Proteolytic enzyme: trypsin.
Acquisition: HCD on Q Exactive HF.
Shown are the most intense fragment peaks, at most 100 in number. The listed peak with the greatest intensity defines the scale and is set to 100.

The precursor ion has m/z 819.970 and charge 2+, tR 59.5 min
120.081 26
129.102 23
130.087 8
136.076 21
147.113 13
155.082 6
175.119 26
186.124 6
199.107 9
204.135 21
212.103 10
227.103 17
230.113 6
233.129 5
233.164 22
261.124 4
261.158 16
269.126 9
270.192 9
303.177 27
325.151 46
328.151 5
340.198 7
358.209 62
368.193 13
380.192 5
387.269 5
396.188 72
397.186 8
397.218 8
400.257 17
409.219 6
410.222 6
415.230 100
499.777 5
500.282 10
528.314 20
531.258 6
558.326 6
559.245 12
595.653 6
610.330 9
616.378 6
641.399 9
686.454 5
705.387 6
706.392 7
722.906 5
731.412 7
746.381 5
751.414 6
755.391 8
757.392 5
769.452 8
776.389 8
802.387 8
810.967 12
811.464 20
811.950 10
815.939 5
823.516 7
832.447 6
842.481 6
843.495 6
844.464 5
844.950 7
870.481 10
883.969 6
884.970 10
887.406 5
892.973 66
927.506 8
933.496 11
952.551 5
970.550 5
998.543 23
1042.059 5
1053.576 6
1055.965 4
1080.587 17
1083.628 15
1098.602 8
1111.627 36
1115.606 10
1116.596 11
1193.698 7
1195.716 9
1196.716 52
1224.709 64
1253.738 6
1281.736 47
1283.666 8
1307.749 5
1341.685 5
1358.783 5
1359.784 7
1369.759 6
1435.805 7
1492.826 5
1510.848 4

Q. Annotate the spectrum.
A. y1 = 147.113, y2 = 204.135, y3 = 261.158, y4 = 358.209, y5 = 415.230, y6 = 528.314, y7 = 641.399, y9 = 769.452, y14 = 1369.759, b2 = 270.192, b5 = 610.330, b6 = 757.392, b7 = 870.481, b8 = 927.506, b9 = 998.543, b9^2 = 499.777, b10 = 1111.627, b11 = 1224.709, b12 = 1281.736, b14 = 1435.805, b15 = 1492.826, y1-H2O = 129.102, y1-NH3 = 130.087, y2-H2O = 186.124, y4-H2O = 340.198, a9 = 970.550, a10 = 1083.628, a11 = 1196.716, a12 = 1253.738, p-H2O^2 = 810.967, p-NH3^2 = 811.464, internal GPG = 212.103, internal GPGG = 269.126, F immonium = 120.081

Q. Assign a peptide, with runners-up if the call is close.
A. RIPNEFIGALIGPGGK
Estimated confidence: 99%
Alternatives: none found

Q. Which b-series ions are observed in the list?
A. b2, b5, b6, b7, b8, b9, b10, b11, b12, b14 and b15.

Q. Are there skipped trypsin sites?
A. 1 missed, following R1.

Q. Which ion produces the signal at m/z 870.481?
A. m/z 870.481 = b7; the first 7 residues (RIPNEFI), charge 1+.